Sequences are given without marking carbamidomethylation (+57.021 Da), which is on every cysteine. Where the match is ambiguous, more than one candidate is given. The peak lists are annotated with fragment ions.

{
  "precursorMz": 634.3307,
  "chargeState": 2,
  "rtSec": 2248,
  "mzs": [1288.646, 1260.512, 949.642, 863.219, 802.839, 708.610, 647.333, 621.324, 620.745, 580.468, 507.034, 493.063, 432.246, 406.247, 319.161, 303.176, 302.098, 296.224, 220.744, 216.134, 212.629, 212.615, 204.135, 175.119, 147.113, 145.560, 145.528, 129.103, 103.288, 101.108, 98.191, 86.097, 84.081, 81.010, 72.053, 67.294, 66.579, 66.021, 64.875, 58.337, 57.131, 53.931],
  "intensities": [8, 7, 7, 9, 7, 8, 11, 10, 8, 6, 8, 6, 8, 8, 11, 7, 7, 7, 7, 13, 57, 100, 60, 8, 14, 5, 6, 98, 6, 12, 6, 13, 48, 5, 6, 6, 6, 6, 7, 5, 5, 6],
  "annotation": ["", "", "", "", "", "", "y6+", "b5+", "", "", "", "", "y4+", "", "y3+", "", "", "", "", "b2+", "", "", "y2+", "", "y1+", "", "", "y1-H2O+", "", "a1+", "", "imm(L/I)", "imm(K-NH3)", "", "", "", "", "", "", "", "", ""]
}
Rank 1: KSEYLSQIN[Deamidated]GK
Certainty: 0.99
Theoretical neutral mass: 1266.6456 Da
Precursor mass error: +1.0 ppm
Taxon: Cryptococcus neoformans
Neutral mass: 1266.647 Da

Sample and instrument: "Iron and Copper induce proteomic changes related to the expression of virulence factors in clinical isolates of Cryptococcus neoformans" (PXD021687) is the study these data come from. Sample species: Cryptococcus neoformans VNI. Digested with trypsin. For these measurements the instrument was Q Exactive HF.